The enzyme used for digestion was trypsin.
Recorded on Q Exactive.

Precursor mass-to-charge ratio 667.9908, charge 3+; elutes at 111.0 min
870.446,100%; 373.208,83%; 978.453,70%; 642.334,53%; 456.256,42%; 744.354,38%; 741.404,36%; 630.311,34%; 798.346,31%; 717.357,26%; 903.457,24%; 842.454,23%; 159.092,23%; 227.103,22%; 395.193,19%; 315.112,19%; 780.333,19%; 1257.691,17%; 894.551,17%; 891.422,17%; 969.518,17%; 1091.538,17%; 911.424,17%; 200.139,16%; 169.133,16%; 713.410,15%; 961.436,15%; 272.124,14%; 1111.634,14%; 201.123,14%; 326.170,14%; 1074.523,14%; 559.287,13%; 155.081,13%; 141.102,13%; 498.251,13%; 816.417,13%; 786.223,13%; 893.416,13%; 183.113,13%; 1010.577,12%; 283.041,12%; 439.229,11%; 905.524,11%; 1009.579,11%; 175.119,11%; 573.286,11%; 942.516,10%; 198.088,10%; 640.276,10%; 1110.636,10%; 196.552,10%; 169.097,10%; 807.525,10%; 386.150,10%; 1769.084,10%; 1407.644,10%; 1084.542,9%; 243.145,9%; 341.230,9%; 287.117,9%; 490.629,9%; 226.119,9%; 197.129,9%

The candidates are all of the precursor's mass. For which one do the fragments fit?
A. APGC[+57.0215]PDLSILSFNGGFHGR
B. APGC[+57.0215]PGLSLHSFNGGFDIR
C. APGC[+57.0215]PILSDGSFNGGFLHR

Chosen: A (APGC[+57.0215]PDLSILSFNGGFHGR).

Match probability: 0.99
Ion assignments:
175.12 y1
573.29 y5
630.31 y6
744.35 y7
891.42 y8
978.45 y9
1091.54 y10
169.10 b2
226.12 b3
386.15 b4
798.35 b8
911.42 b9
961.44 y9-NH3
780.33 b8-H2O
893.42 b9-H2O
141.10 a2
315.11 internal PGC[+57.0215]
326.17 internal PDL
640.28 internal PGC[+57.0215]PDL